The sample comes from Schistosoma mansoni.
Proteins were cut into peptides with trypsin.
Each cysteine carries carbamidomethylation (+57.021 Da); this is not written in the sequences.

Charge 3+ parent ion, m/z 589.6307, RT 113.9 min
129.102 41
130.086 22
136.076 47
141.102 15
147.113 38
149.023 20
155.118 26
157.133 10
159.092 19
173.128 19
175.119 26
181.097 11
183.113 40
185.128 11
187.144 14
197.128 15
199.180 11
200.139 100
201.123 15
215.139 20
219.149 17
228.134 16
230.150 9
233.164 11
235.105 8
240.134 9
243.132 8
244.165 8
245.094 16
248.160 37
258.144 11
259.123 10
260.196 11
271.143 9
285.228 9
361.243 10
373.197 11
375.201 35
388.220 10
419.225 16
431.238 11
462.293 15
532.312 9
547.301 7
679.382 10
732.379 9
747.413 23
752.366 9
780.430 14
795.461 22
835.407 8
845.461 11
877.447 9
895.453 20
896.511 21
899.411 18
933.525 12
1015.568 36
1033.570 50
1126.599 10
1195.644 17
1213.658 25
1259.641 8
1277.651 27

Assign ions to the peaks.
| m/z | ion |
|---|---|
| 129.102 | y1-H2O |
| 130.086 | y1-NH3 |
| 136.076 | imm. Y |
| 147.113 | y1 |
| 187.144 | int. IT-CO |
| 197.128 | int. IT-H2O |
| 200.139 | a2 |
| 215.139 | int. IT |
| 228.134 | b2 |
| 230.150 | y2-H2O |
| 245.094 | int. PM[Oxidation] |
| 248.160 | y2 |
| 361.243 | y3 |
| 375.201 | b3 |
| 462.293 | y4 |
| 795.461 | y7 |
| 896.511 | y8 |
| 1015.568 | y9-H2O |
| 1033.570 | y9 |
| 1213.658 | y11-CH4SO |
| 1259.641 | y11-H2O |
| 1277.651 | y11 |

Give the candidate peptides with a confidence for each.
{"NLFDPM[Oxidation]HTGYITLTK": 0.99}

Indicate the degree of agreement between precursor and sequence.
By calculation the m/z is 589.6309, which means an error of -0.4 ppm.

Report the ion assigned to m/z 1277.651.
The identity of the m/z 1277.651 peak is y11: the last 11 residues (PMHTGYITLTK), charge 1+.

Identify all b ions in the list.
b2 and b3.

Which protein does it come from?
Tegumental antigen (SmTAL11, G4VA28), residues 43 to 57.